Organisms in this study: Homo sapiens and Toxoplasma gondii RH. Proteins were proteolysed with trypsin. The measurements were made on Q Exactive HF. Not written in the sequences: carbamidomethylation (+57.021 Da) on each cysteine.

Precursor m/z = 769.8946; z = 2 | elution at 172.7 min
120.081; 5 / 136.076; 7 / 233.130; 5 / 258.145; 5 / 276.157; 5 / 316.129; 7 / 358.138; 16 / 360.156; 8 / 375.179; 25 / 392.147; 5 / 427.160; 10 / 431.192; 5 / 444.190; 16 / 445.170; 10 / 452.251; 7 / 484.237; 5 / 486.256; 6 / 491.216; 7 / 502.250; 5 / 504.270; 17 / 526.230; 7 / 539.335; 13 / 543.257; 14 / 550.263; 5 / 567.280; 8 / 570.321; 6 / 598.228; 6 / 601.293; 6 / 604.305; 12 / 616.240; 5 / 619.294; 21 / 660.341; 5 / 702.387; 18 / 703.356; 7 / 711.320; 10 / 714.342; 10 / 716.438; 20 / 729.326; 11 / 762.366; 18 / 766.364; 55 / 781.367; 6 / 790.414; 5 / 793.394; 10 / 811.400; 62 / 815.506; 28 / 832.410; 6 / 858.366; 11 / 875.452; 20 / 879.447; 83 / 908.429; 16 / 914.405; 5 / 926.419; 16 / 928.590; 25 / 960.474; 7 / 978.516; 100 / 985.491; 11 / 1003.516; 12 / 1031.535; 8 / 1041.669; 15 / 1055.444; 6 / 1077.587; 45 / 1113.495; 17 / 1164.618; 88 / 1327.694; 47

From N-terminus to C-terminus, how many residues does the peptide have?
Residue count: 13.

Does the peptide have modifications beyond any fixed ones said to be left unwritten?
No, none to report.

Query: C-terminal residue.
Lysine, i.e. K.

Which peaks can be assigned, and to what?
276.157	y2+ +EK
504.270	y4+ +EV
619.294	y5+ +D
766.364	y6+ +F
879.447	y7+ +L
978.516	y8+ +V
1077.587	y9+ +V
1164.618	y10+ +S
1327.694	y11+ +Y
660.341	b6+
258.145	y2-H2O+
486.256	y4-H2O+
601.293	y5-H2O+
358.138	b3-NH3+
444.190	b4-H2O+
445.170	b4-NH3+
543.257	b5-H2O+
392.147	internal FDE
491.216	internal FDEV
120.081	Imm-F
136.076	Imm-Y

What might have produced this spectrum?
{"NPYSVVLFDEVEK": "almost certain"}